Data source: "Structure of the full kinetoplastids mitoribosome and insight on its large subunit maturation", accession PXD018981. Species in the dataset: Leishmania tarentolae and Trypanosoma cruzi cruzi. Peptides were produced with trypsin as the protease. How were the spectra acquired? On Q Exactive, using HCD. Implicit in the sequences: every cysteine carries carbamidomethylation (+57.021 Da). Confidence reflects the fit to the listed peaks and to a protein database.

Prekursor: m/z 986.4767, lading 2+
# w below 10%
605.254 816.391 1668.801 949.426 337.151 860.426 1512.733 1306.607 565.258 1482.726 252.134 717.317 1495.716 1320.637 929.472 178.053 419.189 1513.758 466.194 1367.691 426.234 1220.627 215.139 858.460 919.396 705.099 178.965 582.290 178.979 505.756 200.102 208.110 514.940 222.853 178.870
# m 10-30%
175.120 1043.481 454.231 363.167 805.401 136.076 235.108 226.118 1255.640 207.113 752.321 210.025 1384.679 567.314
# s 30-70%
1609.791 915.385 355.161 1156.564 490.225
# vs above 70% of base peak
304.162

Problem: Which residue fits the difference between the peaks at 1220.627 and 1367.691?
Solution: The two peaks differ by 147.064; this matches phenylalanine (F), residue mass 147.068.

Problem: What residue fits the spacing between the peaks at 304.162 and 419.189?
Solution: Subtraction gives 115.027, which matches the residue mass of aspartate (D) (115.027).

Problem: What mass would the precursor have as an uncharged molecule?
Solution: Evaluating 2 × (m/z − 1.00728) gives 1970.939 Da.

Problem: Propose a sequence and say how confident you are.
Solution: YAQPQEVLKYFDADER
How sure: high

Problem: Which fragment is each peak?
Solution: y1 at 175.120, y2 at 304.162, y3 at 419.189, y4 at 490.225, y5 at 605.254, y6 at 752.321, y7 at 915.385, y8 at 1043.481, y9 at 1156.564, y10 at 1255.640, y11 at 1384.679, y12 at 1512.733, y13 at 1609.791, y13²⁺ at 805.401, b2 at 235.108, b3 at 363.167, b6 at 717.317, b7 at 816.391, b8 at 929.472, b10 at 1220.627, b11 at 1367.691, b12 at 1482.726, b14 at 1668.801, y12-NH3 at 1495.716, y14-H2O²⁺ at 860.426, a2 at 207.113, int. AQ at 200.102, int. QP at 226.118, int. PQE-H2O at 337.151, int. PQE at 355.161, int. PQEV at 454.231, int. PQEVL at 567.314, imm. Y at 136.076

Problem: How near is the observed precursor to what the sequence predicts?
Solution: Error +0.7 ppm vs. calculated m/z 986.4760.